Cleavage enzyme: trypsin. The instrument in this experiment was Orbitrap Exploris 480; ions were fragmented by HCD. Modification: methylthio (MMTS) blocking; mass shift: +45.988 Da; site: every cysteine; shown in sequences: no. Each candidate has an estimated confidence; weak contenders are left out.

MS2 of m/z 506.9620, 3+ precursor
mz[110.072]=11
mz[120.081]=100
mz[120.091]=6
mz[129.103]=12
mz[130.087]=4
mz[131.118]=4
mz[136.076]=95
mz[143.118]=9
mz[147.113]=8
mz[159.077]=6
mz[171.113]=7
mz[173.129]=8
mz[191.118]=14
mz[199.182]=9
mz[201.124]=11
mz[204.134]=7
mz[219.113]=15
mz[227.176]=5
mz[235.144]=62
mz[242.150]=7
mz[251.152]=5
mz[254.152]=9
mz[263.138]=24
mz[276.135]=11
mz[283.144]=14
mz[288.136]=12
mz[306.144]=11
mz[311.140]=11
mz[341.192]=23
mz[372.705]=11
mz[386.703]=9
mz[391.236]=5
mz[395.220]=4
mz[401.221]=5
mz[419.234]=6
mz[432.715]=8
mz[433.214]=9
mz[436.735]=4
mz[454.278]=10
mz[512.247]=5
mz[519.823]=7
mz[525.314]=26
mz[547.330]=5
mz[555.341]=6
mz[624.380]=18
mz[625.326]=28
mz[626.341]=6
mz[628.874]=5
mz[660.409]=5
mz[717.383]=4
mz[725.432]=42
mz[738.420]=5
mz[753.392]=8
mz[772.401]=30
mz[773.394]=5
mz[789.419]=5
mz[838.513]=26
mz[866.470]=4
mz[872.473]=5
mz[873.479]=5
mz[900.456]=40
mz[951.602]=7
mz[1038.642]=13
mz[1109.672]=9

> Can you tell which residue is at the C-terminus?
Lysine (K)

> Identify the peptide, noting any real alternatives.
1. VYFASLLTVALHGK [almost certain, 99%]

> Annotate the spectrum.
120.081 imm(F), 136.076 imm(Y), 235.144 a2, 725.432 y7, 525.314 y5, 838.513 y8, 263.138 b2, 341.192 y3, 624.380 y6, 219.113 internal FA, 283.144 internal YF-CO, 191.118 internal FA-CO, 1038.642 y10, 129.103 y1-H2O, 288.136 internal FAS-H2O, 201.124 internal SL, 110.072 imm(H), 306.144 internal FAS, 311.140 internal YF, 454.278 y4, 1109.672 y11, 143.118 internal VA-CO, 199.182 internal LL-CO, 147.113 y1, 173.129 internal SL-CO, 951.602 y9, 204.134 y2, 519.823 y10++, 171.113 internal VA, 159.077 internal AS, 555.341 y11++, 628.874 y12++, 227.176 internal LL, 251.152 internal LH, 130.087 y1-NH3

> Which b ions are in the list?
b2.